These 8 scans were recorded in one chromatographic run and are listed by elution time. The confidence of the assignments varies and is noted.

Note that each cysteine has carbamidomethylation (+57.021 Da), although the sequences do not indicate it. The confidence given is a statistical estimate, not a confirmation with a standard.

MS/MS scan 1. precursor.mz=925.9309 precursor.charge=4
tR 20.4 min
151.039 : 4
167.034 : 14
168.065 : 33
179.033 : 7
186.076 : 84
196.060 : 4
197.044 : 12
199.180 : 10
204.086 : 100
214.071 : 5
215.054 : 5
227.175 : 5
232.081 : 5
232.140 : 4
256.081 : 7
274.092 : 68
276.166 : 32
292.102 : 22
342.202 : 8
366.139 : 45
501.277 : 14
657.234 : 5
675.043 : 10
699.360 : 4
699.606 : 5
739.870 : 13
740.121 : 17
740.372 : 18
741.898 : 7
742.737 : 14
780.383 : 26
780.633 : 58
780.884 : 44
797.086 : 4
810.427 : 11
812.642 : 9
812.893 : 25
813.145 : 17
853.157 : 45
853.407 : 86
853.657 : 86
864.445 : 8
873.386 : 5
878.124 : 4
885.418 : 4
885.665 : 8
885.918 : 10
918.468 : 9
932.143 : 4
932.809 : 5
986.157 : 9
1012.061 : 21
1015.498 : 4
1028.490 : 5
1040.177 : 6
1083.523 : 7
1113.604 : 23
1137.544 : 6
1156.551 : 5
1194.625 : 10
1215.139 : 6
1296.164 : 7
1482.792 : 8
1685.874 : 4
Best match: not identified

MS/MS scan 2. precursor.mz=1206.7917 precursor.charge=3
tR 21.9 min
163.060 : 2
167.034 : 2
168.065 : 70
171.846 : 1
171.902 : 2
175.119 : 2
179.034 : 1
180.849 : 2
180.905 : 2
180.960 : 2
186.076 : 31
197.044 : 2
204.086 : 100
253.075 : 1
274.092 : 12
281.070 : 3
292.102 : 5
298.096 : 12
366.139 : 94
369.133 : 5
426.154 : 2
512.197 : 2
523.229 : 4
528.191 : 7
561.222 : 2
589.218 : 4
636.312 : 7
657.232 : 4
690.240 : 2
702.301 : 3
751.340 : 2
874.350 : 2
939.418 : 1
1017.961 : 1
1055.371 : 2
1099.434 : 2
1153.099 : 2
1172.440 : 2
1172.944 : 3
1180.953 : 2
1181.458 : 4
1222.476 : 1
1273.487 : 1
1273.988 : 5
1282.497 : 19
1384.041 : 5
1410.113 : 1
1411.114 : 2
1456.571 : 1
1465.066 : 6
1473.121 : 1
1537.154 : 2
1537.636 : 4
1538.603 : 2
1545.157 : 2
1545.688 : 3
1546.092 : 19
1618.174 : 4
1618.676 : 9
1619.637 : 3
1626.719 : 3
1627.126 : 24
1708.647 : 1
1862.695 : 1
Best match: CHAGYIGDNCNCSTDISTCR plus an N-glycan near 1257 Da; its composition is open
Estimated confidence: highly likely, 90%
Not ruled out: none found
Identified fragments:
y1 +R: 175.119
y4 +STC: 523.229
y5 +I: 636.312
y6 +D: 751.340
y8 +ST: 939.418
b2 +CH: 298.096
b3 +A: 369.133
b4 +G: 426.154
b5 +Y: 589.218
b6 +I: 702.301
b8 +GD: 874.350
a5: 561.222
ox HexNAc-2H2O: 168.065
ox HexNAc-H2O: 186.076
ox HexNAc: 204.086
ox HexHexNAc: 366.139
ox Hex2HexNAc: 528.191
Y0++: 1180.953
Y1++: 1282.497
Y2++: 1384.041
Y3++: 1465.066
Y4++: 1546.092
Y5++: 1627.126
Y0++ isotope: 1181.458

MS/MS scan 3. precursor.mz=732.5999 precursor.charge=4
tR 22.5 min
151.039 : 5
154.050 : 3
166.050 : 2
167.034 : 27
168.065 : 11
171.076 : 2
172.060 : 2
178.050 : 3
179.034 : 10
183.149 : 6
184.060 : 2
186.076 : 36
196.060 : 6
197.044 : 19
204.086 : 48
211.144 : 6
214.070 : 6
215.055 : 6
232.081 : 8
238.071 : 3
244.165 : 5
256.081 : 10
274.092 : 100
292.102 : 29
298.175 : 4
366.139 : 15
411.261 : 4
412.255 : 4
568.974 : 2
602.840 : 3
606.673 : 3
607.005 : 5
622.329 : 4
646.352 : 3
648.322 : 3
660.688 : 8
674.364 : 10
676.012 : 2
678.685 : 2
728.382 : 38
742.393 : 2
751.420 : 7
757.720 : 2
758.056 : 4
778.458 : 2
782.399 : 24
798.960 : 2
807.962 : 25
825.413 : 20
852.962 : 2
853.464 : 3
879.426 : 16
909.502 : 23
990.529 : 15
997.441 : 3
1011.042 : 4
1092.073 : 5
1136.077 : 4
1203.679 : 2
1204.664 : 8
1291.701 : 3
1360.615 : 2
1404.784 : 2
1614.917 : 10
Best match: IPLSPEVTHTKPAPK with O-linked sugar of composition HexNAc2Hex2NeuAc2 (+1312.455 Da) (unlocalised)
Estimated confidence: highly likely, 90%
Not ruled out: none found
Identified fragments:
y2 +PK: 244.165
y4 +PA: 412.255
y7 +HTK: 778.458
y11: 1204.664
y11++: 602.840
y12 +S: 1291.701
y12++: 646.352
y13 +L: 1404.784
y14++ +P: 751.420
b2 +IP: 211.144
b4 +LS: 411.261
b11: 1203.679
y3-NH3: 298.175
a2: 183.149
ox HexNAc-2H2O: 168.065
ox HexNAc-H2O: 186.076
ox HexNAc: 204.086
ox NeuAc-H2O: 274.092
ox NeuAc: 292.102
ox HexHexNAc: 366.139
Y1+++: 606.673
Y0++: 807.962
Y1++: 909.502
Y0: 1614.917
Y1+++ isotope: 607.005

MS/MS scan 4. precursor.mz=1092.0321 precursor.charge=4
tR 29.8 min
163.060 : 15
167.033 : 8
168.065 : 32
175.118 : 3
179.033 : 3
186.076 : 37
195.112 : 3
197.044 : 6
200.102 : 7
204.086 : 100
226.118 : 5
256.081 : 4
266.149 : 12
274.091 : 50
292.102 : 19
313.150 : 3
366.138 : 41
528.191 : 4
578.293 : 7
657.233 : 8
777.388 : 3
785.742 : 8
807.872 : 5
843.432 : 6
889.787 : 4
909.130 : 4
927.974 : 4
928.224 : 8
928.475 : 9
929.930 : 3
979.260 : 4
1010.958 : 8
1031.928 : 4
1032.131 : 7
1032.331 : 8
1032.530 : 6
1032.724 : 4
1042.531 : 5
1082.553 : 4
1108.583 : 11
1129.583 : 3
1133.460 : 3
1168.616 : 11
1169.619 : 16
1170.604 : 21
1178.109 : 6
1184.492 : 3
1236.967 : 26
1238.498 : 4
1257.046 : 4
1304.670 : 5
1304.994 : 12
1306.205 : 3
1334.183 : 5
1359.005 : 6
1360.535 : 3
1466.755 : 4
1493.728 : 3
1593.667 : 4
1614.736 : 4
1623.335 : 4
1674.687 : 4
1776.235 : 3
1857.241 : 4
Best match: no peptide assigned

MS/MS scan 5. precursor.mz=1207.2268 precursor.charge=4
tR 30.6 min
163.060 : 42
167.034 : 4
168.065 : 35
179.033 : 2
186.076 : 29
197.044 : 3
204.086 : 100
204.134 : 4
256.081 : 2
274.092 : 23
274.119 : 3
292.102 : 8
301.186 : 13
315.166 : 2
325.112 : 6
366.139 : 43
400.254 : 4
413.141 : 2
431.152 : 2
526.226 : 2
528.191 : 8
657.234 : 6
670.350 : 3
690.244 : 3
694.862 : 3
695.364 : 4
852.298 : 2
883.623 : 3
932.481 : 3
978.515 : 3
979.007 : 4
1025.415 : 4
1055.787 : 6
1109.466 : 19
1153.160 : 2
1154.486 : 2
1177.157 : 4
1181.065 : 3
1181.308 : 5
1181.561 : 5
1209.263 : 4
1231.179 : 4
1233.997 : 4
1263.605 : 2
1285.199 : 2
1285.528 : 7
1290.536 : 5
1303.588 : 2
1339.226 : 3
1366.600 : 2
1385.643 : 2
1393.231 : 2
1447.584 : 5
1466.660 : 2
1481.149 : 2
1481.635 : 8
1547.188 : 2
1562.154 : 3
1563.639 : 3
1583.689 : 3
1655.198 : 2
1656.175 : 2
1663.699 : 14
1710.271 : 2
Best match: DNNSIICSGLGDCVCGQCLCHTSDVPGK plus an N-glycan near 1703 Da; its composition is open
Estimated confidence: highly likely, 90%
Not ruled out: none found
Identified fragments:
y2 +GK: 204.134
y3 +P: 301.186
y4 +V: 400.254
y18++: 1025.415
y22++: 1233.997
y23++ +I: 1290.536
b4: 431.152
b4-H2O: 413.141
b5-H2O: 526.226
ox HexNAc-2H2O: 168.065
ox HexNAc-H2O: 186.076
ox HexNAc: 204.086
ox HexHexNAc: 366.139
ox Hex2HexNAc: 528.191
Y1+++: 1109.466
Y2+++: 1177.157
Y3+++: 1231.179
Y4+++: 1285.199
Y0++: 1562.154
Y1++: 1663.699
IC internal: 274.119
NSI internal: 315.166
Y4+++ isotope: 1285.528

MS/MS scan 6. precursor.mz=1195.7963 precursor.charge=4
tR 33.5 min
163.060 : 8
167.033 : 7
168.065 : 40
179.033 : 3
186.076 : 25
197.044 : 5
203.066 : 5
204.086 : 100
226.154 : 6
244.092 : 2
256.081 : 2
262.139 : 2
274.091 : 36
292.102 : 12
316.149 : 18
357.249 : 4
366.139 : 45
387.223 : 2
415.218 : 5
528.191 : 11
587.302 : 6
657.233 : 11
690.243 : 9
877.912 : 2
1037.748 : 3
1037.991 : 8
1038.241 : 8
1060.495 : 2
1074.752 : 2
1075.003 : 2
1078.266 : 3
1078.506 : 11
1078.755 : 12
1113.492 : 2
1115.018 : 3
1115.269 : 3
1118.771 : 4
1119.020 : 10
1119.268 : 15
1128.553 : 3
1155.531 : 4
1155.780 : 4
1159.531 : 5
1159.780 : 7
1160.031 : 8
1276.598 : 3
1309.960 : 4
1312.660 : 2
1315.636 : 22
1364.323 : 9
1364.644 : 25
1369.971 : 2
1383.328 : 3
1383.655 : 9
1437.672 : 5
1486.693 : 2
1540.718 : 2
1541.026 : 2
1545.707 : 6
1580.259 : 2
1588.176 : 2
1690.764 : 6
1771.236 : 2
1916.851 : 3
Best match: SDLVNEEATGQFHVYPELPKPSISSNNSNPVEDK with an N-glycan of about 1038 Da, composition not settled
Estimated confidence: highly likely, 90%
Not ruled out: none found
Identified fragments:
y2 +DK: 262.139
y5 +PVE: 587.302
b2 +SD: 203.066
b3 +L: 316.149
b4 +V: 415.218
b15: 1690.764
b17 +PE: 1916.851
a4: 387.223
ox HexNAc-2H2O: 168.065
ox HexNAc-H2O: 186.076
ox HexNAc: 204.086
ox HexHexNAc: 366.139
ox Hex2HexNAc: 528.191
Y2++++: 1037.748
Y4++++: 1118.771
Y1+++: 1315.636
Y2+++: 1383.328
PK internal: 226.154
NE internal: 244.092
Y2++++ isotope: 1037.991
Y2++++ 2nd isotope: 1038.241
Y4++++ isotope: 1119.020
Y4++++ 2nd isotope: 1119.268
Y2+++ isotope: 1383.655

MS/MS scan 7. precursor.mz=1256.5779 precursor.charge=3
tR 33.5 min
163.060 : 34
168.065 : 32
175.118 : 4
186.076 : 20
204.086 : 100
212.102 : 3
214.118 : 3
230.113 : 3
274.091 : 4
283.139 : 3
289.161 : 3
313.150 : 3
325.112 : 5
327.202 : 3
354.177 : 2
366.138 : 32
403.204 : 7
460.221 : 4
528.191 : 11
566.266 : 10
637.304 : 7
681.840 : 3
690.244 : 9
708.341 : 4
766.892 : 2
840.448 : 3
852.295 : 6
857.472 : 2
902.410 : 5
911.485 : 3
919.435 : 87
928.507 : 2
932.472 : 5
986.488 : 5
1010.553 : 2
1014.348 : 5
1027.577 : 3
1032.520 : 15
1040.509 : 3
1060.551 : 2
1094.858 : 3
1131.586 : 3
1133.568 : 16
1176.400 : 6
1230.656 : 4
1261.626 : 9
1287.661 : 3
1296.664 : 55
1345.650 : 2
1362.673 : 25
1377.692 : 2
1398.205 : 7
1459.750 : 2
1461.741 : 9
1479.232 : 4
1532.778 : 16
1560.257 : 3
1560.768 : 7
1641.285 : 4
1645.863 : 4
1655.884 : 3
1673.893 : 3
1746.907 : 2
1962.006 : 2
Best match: VNLTTNTIAVTQTLPNAAYNNR, glycosylated (about 1378 Da of glycan, composition uncertain)
Estimated confidence: highly likely, 90%
Not ruled out: none found
Identified fragments:
y1 +R: 175.118
y2 +N: 289.161
y3 +N: 403.204
y4 +Y: 566.266
y5 +A: 637.304
y6 +A: 708.341
y8 +PN: 919.435
y8++: 460.221
y9 +L: 1032.520
y10 +T: 1133.568
y11 +Q: 1261.626
y12 +T: 1362.673
y12++: 681.840
y13 +V: 1461.741
y14 +A: 1532.778
y14++: 766.892
y15 +I: 1645.863
y16 +T: 1746.907
y18 +TN: 1962.006
b2 +VN: 214.118
b3 +L: 327.202
b8: 857.472
b9 +A: 928.507
b10 +V: 1027.577
y8-NH3: 902.410
y12-NH3: 1345.650
b8-NH3: 840.448
b9-NH3: 911.485
b10-NH3: 1010.553
ox HexNAc-2H2O: 168.065
ox HexNAc-H2O: 186.076
ox HexNAc: 204.086
ox HexHexNAc: 366.138
ox Hex2HexNAc: 528.191
Y2+++: 932.472
Y3+++: 986.488
Y4+++: 1040.509
Y1++: 1296.664
Y2++: 1398.205
Y3++: 1479.232
Y4++: 1560.257
Y5++: 1641.285
PN internal: 212.102
TQ internal: 230.113
PNA internal: 283.139
PNAA internal: 354.177
Y4++ isotope: 1560.768

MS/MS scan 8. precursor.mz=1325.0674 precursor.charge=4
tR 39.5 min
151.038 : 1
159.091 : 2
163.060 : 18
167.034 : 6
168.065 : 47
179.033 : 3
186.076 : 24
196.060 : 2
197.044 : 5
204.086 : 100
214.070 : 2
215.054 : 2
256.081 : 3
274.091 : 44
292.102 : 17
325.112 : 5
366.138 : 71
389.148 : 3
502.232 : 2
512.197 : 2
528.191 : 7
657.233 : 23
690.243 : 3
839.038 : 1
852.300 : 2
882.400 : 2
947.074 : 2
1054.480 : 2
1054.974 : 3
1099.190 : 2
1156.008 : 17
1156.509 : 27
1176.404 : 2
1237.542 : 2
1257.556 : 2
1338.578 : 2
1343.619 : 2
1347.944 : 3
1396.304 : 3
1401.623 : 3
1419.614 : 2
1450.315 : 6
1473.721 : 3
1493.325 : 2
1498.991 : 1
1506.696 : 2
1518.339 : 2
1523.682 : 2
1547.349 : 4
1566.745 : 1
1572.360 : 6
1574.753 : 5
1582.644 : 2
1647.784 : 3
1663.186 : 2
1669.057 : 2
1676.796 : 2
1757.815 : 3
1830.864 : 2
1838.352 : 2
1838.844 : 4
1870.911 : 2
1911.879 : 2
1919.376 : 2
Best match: unidentified

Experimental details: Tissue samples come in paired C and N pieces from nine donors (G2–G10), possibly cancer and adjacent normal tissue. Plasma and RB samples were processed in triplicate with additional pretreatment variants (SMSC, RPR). Proteins digested either in solution (ISD) or by protein aggregation capture (PAC); optional plasma pretreatments coded SMSC and RPR; LC-MS/MS proteomics. Peptides were generated by digestion with trypsin. Ions fragmented via HCD.